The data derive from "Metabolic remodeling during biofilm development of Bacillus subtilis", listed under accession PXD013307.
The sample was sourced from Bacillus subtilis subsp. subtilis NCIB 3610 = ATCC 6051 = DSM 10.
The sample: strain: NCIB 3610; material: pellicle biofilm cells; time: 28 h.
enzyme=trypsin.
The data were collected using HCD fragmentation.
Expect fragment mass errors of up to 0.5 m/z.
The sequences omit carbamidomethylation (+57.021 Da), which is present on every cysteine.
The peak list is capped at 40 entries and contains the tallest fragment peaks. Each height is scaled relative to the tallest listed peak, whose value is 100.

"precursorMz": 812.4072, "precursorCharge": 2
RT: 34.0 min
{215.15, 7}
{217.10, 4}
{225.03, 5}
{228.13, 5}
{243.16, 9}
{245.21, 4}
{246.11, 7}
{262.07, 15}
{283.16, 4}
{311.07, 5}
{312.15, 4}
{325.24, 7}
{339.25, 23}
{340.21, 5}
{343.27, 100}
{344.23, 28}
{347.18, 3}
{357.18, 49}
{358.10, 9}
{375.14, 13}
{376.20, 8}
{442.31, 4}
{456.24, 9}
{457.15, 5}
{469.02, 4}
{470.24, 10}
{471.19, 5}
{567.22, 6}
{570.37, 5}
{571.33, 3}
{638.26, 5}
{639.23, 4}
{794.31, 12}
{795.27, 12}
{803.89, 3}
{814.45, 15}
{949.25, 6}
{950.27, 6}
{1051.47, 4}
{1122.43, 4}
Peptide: M(ox)NIQATPTIYVNDK
Chance of being right: 90%
Mods: oxidation on M1 | Monoisotopic mass: 1622.7974 Da | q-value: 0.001 | Protein: Disulfide bond formation protein D (bdbD, O32218) | Protein positions: 187-200 | Protein's organism: Bacillus subtilis | Neutral mass: 1622.800 Da | Order taken from the database: M1-I3, Q4-I9, Y10-K14
Ion assignments: 262.07 [b2 or y2] | 347.18 [a3] | 357.18 [b3-H2O] | 375.14 [b3] | 638.26 [y5]